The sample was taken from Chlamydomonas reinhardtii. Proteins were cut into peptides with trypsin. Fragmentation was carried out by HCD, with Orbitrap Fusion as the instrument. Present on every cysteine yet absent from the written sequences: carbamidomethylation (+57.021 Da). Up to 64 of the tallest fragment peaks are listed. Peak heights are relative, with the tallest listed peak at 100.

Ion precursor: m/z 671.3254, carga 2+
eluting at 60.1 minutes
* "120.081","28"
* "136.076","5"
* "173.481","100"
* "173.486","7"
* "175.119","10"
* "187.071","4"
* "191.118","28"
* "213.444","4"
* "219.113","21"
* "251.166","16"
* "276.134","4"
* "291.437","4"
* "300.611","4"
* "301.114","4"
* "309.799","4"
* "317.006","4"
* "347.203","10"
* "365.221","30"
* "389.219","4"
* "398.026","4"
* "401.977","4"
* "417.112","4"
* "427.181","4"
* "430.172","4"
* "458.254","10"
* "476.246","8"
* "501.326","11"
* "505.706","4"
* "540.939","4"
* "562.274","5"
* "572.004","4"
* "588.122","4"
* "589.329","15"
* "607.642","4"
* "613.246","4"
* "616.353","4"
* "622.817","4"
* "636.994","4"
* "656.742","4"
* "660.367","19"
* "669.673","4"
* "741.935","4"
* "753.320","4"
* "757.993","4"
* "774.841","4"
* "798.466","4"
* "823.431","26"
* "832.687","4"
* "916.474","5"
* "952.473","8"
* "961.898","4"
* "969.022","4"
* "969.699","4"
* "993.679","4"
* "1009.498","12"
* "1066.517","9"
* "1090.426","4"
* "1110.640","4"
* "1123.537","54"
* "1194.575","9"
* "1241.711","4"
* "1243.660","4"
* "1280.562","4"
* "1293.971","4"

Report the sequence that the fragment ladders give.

The neutral mass is 1340.636 Da for the 2+ precursor at m/z 671.3254.

In the y series, reading runs from the C-terminus and begins at water plus a proton (19.018):
y1 175.119: +156.101 = R
y3 347.203: +172.084 = possibly A + T (order not shown)
y4 476.246: +129.043 = E
y5 589.329: +113.083 = L/I
y6 660.367: +71.038 = A
y7 823.431: +163.064 = Y
y8 952.473: +129.042 = E
y9 1009.498: +57.025 = G
y10 1066.517: +57.019 = G
y11 1123.537: +57.020 = G
y12 1194.575: +71.038 = A
Subtract the last y ion from the whole peptide (MH+): 147.07 = F

Starting from a proton (1.007), the b series reads from the N-terminus:
b2 219.113: +218.106 = possibly A + F (order not shown)
b3 276.134: +57.021 = G
b ion 753.320: +477.186 = a stretch that the mass alone does not identify

These steps get as far as FAGGGEYALE(172.084 Da)R, leaving the gaps open. Leu and Ile weigh the same, so both are written L.

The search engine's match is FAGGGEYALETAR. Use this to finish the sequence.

Gap 172.084 -> TA (172.085)
Calculated mass 1340.636 Da; observed 1340.636 Da.

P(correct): 0.99
Ion assignments:
175.12: y1
347.20: y3
476.25: y4
589.33: y5
660.37: y6
823.43: y7
952.47: y8
1009.50: y9
1066.52: y10
1123.54: y11
562.27: y11(2+)
1194.58: y12
219.11: b2
276.13: b3
753.32: b8
191.12: a2
187.07: int. GE
301.11: int. GGGE
120.08: F immonium
136.08: Y immonium